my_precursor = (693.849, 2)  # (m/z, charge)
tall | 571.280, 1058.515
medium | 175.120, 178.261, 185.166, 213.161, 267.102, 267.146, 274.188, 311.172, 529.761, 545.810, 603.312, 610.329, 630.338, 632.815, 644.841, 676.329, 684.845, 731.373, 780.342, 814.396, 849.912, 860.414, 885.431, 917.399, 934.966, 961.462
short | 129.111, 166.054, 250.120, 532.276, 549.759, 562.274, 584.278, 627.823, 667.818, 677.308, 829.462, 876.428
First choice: NLTPTEQAEEVR
Confidence: 99%
Next best: -
PTMs: none; Molecular formula: C57H95N17O23; Calculated mass: 1385.6787 Da; Bond coverage: 8 of 11; Protein: Inosine-5'-monophosphate dehydrogenase (guaB, Q2KC31); Protein's organism: Rhizobium etli
Matched peaks:
- 571.28: y10-18(2+)
- 1058.52: y9
- 175.12: y1
- 684.85: p-18(2+)
- 274.19: y2
- 961.46: y8
- 860.41: y7
- 731.37: y6
- 603.31: y5
- 529.76: y9(2+)
- 311.17: b3-18
- 532.28: y4
- 627.82: y11-18(2+)

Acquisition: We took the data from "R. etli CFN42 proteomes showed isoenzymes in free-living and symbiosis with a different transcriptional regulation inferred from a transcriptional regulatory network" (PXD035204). Organism: Rhizobium etli CFN 42. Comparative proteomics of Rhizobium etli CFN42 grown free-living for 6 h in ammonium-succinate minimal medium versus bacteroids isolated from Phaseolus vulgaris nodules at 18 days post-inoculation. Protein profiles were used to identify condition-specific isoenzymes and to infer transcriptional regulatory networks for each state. Digestion: trypsin. MS2 spectra: HCD, acquired on LTQ.